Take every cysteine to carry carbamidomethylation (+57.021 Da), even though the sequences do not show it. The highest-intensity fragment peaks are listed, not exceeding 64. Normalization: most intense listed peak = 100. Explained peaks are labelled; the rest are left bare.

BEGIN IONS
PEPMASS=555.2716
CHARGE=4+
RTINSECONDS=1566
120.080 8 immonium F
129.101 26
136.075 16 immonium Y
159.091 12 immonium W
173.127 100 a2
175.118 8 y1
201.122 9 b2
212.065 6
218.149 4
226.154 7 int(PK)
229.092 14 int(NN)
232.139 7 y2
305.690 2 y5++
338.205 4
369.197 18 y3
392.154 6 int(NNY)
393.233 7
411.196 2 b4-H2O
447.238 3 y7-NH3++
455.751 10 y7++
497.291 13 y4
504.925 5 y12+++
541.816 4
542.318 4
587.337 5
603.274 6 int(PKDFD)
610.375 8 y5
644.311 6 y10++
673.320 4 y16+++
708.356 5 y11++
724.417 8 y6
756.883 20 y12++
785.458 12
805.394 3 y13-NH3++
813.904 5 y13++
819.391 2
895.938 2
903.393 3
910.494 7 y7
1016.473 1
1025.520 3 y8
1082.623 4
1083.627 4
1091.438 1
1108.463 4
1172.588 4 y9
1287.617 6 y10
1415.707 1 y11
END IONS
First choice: SINNYNPKDFDWNLKHGR
Assignment confidence: almost certain, 99%
Calculated monoisotopic mass: 2217.0715 Da; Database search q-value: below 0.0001

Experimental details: Origin (species): Homo sapiens. The proteins underwent trypsin digestion. Fragment ions were generated by HCD.